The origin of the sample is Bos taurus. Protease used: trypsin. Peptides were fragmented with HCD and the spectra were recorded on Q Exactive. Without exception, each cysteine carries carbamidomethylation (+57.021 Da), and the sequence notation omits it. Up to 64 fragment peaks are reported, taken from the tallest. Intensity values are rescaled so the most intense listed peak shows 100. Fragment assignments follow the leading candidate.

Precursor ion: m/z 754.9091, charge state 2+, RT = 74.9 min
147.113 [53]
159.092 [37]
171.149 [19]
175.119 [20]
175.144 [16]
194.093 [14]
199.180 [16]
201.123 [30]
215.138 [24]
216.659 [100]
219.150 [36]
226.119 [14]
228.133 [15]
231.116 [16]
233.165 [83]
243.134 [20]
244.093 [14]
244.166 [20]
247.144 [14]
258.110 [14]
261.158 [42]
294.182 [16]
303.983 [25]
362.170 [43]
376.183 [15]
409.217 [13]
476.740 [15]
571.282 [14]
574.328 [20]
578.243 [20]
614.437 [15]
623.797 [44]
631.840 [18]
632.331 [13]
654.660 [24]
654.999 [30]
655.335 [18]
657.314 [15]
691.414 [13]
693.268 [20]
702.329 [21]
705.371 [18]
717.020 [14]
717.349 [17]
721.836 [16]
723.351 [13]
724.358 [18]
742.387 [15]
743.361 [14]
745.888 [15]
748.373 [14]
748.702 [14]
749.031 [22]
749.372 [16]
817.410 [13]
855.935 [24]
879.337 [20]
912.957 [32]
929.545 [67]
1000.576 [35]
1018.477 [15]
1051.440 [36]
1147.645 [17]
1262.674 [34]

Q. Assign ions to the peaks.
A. y8 (929.545), y1 (147.113), b3 (362.170), a2 (219.150), y9 (1000.576), y11 (1262.674), y10²⁺ (574.328), y11²⁺ (631.840), y12²⁺ (705.371), y10 (1147.645), y5 (614.437), b2 (247.144), int AGE (258.110)

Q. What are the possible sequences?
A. VFDFAGEEVRVIK
Est. probability: 0.99

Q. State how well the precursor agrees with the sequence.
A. Error +0.1 ppm vs. calculated m/z 754.9090.

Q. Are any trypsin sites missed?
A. 1, on the C-terminal side of R10.

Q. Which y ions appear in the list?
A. y1, y5, y8, y9, y10, y11 and y12.

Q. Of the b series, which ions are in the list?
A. b2 and b3.